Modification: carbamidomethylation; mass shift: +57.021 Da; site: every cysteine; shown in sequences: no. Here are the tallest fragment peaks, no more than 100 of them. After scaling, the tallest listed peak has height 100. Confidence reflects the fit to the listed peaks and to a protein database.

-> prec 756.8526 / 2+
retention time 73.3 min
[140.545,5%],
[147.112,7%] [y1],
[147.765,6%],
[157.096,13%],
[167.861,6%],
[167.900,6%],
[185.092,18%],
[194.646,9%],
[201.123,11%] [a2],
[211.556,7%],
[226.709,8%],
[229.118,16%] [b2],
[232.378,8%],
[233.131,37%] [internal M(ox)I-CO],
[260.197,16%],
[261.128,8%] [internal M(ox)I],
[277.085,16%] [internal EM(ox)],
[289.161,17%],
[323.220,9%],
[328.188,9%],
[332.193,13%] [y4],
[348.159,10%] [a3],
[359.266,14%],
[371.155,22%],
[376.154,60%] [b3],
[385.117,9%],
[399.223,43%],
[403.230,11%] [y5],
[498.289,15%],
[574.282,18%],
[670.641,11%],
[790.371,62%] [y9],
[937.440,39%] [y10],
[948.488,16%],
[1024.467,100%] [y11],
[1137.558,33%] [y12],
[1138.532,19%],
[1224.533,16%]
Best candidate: VEM(ox)ISFSEGNAGGAK (0.70); alternatively VEM(ox)LSFSEGNAGGAK (0.25)
I/L variants: identical fragment masses.

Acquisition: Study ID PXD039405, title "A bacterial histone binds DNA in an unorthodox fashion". Sample conditions: organism: Bdellovibrio bacteriovorus; material: cells; extract: whole cell extract; method: Q Exactive, HCD, 120 min gradient. Proteolysis: trypsin. The spectra were recorded with HCD fragmentation.